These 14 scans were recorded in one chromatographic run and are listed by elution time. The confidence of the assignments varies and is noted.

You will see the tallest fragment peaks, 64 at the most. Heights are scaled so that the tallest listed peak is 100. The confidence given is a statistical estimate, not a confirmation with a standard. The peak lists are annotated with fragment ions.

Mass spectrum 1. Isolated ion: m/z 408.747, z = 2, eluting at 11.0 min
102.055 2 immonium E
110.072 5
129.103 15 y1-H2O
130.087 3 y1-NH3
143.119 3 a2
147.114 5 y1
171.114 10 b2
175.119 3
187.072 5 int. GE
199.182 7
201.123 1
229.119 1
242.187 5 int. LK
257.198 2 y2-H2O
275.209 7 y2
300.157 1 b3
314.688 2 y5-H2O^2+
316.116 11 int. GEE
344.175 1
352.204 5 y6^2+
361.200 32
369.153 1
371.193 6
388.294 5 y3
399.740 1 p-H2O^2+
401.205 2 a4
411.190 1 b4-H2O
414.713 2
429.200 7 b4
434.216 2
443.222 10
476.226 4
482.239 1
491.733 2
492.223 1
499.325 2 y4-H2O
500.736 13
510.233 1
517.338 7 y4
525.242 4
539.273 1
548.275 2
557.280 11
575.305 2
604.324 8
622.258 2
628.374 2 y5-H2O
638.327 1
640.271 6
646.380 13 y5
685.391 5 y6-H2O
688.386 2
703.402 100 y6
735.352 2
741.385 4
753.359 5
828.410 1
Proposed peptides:
  IGEELKK [0.99]

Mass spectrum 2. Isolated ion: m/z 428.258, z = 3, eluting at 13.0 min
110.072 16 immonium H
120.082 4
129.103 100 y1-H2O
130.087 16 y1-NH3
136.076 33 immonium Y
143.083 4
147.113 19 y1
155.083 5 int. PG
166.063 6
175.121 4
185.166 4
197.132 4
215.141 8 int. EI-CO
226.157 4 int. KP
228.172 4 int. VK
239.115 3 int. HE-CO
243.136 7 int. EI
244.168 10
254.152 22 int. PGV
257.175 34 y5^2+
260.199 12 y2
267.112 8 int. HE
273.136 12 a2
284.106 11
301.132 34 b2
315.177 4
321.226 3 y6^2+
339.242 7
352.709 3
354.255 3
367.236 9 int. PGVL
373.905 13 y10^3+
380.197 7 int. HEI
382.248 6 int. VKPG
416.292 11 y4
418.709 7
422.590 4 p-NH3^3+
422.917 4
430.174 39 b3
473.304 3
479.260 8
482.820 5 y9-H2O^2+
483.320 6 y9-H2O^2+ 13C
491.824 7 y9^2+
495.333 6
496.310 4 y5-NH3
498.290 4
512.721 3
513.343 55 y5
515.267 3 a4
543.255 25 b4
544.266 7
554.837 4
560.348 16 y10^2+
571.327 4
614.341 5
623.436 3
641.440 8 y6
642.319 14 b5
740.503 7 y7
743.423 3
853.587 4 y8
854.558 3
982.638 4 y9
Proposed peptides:
  YHEIVKPGVLK [0.99]

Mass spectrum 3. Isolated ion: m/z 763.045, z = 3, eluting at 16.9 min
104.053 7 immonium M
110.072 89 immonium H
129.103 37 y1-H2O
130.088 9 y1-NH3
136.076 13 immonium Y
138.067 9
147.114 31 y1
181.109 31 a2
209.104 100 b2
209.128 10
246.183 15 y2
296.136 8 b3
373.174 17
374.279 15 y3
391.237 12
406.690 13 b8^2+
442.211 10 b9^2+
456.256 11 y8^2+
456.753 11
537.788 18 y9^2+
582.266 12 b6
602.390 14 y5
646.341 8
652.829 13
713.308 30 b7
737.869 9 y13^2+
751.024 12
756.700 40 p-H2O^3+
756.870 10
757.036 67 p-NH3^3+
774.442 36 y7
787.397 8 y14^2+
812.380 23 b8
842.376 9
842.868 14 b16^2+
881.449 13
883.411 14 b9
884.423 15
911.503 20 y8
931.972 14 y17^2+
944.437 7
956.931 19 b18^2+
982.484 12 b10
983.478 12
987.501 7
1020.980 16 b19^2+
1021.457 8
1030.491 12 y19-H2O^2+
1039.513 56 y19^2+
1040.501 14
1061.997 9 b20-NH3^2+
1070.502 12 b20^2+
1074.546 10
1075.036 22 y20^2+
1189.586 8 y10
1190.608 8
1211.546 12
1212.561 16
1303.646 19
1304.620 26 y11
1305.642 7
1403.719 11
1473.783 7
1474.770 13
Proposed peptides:
  HASQTGMVAVN[Deamidated]DYHGDLDKVK selected as M+1 [0.80]
  HASQTGMVAVNDYHGDLDKVK selected as M+2 [0.05]

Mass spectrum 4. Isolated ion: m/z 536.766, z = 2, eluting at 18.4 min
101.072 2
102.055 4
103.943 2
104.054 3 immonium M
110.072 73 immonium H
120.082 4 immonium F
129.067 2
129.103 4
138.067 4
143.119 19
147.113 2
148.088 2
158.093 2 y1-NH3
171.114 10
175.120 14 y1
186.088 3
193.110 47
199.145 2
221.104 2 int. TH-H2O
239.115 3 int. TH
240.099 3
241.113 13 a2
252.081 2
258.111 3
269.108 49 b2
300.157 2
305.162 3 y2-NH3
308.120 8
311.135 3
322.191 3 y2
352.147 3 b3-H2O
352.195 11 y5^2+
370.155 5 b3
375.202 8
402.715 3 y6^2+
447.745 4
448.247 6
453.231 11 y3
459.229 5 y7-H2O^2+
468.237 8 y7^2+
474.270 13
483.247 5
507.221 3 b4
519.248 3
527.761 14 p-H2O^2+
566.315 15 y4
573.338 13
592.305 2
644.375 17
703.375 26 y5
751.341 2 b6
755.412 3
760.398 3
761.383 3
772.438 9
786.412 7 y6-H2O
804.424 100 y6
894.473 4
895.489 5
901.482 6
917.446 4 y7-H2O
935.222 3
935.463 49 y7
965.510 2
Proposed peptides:
  HMTHIMFR [0.99]

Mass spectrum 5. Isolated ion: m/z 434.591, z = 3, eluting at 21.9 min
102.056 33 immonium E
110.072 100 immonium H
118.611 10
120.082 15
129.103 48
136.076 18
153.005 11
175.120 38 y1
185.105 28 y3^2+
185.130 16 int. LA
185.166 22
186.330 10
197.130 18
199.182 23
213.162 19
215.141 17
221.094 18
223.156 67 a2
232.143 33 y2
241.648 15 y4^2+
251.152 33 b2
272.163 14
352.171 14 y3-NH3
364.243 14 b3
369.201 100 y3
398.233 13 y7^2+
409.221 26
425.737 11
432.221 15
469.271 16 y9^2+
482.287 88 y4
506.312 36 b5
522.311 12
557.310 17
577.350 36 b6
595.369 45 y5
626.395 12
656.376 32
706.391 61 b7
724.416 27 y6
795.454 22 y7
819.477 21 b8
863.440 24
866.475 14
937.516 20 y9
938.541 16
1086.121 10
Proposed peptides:
  HLLAAAELLHGR selected as M+1 [0.99]

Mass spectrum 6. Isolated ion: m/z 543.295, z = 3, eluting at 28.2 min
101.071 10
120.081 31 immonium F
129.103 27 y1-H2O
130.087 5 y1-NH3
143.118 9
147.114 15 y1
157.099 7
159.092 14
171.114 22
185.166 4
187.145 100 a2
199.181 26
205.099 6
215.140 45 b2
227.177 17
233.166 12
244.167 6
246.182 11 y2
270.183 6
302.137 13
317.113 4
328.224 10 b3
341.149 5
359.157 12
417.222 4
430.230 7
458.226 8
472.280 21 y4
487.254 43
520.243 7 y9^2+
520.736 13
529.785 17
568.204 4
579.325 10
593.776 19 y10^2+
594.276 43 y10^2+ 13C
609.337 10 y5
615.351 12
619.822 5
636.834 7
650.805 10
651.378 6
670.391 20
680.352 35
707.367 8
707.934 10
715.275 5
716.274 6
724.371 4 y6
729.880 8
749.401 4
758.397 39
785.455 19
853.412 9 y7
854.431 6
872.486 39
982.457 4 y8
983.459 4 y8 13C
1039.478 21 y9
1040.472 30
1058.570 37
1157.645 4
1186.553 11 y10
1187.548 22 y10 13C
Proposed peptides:
  TLLLFGEEDHPEVK selected as M+1 [0.90]

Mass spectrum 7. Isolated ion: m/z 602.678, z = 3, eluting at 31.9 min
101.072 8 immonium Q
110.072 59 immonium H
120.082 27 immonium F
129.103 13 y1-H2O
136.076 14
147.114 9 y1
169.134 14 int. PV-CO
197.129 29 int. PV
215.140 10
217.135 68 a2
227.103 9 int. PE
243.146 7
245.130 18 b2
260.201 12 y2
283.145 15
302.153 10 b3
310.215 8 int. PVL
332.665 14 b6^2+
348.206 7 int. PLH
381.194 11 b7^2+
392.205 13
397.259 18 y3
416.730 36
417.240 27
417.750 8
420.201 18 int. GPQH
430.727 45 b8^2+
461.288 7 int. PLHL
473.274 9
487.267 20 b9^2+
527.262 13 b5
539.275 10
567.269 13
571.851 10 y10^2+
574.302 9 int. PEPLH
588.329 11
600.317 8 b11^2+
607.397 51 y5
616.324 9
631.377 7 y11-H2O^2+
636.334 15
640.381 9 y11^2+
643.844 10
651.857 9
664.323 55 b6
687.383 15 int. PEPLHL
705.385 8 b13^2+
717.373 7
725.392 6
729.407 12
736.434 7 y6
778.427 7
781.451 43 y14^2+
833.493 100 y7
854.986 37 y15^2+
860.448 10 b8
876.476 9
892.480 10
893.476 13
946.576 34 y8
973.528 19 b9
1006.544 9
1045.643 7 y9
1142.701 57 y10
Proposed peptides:
  PFGPQHPVLPEPLHLK [0.99]

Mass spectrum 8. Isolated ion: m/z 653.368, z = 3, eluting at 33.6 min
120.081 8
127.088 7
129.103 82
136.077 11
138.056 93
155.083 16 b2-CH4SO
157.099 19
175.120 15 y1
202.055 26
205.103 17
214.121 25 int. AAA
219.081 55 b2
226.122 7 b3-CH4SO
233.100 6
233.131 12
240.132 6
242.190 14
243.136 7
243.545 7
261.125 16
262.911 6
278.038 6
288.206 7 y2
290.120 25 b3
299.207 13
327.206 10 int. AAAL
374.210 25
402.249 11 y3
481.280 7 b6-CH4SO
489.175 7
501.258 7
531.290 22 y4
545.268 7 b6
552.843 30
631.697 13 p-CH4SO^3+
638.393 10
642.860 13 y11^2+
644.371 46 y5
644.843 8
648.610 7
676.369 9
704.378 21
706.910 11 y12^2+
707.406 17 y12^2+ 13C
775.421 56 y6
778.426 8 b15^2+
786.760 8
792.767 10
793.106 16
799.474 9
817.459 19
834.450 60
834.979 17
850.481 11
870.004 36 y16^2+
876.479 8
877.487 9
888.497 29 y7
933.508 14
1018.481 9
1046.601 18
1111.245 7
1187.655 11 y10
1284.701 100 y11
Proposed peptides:
  AM[Oxidation]AAALKPGEILMLENLR selected as M+1 [0.90]

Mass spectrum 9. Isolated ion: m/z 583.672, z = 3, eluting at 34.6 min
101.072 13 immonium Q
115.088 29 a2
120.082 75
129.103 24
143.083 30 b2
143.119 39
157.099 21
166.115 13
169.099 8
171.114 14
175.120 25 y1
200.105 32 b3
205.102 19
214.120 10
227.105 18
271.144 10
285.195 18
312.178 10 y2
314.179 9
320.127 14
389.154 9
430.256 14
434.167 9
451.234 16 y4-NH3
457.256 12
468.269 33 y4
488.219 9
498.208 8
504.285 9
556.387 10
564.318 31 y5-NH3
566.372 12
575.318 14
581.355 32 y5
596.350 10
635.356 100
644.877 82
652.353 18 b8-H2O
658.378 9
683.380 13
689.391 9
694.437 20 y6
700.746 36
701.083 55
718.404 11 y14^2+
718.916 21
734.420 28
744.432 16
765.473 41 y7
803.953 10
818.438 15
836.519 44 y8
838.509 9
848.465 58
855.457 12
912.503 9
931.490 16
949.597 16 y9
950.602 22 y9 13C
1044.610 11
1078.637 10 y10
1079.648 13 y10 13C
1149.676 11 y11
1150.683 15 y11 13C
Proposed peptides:
  AAGIASQAELAALLGVHR selected as M+1 [0.98]

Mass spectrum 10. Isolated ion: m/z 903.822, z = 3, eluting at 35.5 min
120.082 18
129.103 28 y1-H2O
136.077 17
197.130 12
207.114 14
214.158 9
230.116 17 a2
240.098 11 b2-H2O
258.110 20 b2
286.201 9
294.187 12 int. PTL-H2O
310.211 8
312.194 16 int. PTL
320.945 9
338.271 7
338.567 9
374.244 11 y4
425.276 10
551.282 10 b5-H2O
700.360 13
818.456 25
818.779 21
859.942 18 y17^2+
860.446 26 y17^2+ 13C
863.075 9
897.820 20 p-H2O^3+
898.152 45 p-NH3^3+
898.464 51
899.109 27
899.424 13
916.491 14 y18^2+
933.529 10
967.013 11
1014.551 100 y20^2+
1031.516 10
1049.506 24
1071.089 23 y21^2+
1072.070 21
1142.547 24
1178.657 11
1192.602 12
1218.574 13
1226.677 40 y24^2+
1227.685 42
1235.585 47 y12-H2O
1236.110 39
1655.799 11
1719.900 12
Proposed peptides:
  QEPTLLPVLPLSPAEAGEVKEDVGAK and a sodium ion in place of a proton (+21.982 Da), position not fixed by the fragments [0.40]

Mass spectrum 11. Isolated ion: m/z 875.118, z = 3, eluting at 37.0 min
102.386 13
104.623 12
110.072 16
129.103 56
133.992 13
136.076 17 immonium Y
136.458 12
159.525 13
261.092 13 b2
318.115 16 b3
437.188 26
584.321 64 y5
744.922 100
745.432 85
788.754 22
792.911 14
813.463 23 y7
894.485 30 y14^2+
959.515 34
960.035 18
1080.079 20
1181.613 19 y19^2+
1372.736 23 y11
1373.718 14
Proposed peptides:
  MEGFLQEWTKPWYLTKPSPQR selected as M+1 [0.90]

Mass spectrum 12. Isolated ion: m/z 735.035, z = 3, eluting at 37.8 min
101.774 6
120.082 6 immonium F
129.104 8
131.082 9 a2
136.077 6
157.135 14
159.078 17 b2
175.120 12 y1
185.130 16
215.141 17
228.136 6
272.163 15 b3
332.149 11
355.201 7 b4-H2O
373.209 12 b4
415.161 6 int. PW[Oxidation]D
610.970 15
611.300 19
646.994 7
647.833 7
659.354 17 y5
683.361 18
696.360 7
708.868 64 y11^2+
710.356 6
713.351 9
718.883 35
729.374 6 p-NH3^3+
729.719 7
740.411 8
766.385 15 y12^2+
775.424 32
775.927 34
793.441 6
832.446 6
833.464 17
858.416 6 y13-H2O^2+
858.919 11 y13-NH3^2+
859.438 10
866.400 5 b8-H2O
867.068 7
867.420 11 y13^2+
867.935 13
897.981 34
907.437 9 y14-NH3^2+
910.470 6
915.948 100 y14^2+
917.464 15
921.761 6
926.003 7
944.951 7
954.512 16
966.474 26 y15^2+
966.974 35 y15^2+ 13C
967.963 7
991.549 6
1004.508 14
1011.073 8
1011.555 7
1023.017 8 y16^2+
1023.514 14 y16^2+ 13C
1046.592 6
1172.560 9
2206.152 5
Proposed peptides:
  SALTPW[Oxidation]DPFRELDELQNR [0.40]

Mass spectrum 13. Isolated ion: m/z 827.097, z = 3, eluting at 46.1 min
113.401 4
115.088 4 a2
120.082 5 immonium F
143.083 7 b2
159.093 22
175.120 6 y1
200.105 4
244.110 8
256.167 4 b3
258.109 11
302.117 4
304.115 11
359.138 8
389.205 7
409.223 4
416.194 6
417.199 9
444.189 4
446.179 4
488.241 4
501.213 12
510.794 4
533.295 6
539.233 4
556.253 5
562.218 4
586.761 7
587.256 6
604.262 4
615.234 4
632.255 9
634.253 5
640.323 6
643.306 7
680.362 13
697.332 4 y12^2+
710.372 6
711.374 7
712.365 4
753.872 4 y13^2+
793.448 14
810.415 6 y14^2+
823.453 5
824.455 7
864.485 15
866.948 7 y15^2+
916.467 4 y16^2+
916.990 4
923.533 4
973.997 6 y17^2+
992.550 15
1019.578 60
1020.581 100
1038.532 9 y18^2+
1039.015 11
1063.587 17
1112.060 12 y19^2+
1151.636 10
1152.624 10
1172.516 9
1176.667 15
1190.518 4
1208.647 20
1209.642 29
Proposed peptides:
  AAIFEDVLLIDAFTPEGTDERR selected as M+1 [0.90]

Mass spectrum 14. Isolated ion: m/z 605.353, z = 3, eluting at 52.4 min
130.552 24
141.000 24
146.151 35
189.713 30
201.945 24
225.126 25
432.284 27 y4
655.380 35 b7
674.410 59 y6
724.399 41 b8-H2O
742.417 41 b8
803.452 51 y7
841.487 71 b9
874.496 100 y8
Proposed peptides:
  GIDKAVASVVAELETLAK [0.90]

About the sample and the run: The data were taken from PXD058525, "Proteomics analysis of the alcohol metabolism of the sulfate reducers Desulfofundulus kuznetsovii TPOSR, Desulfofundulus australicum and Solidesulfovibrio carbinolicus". The sample: material: cells; genotype: wild type; treatment: electron donor: ethanol; dose: 20 mM; medium: sulfate basal medium with cobalt and vitamin B12; time: mid-exponential phase. The proteins underwent trypsin digestion. Mass spectrometer: Orbitrap Exploris 480. Fragmentation method: HCD.